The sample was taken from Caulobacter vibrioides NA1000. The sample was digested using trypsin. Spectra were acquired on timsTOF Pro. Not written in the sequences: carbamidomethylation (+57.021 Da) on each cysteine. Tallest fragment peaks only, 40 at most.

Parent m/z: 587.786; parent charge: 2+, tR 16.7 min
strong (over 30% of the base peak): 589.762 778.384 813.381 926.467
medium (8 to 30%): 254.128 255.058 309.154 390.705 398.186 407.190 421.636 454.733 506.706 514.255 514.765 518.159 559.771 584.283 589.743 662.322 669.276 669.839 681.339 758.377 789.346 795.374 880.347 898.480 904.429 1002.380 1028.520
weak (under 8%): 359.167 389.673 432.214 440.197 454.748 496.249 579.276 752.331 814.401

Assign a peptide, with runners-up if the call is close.
NRPTDQTITE
Chance of being right: 0.99

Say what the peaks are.
254.128: b2-NH3 | 398.186: b7-H2O^2 | 407.190: b7^2 | 454.733: b8-H2O^2 | 514.255: b9^2 | 579.276: precursor-NH3^2 | 584.283: b5 | 795.374: b7-H2O | 813.381: b7 | 904.429: y8 | 926.467: b8

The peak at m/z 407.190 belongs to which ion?
At m/z 407.190: b7^2, corresponding to the first 7 residues (NRPTDQT), charge 2+.

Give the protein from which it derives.
Uncharacterized protein (CCNA_01861, A0A0H3C9A4), residues 308 to 317.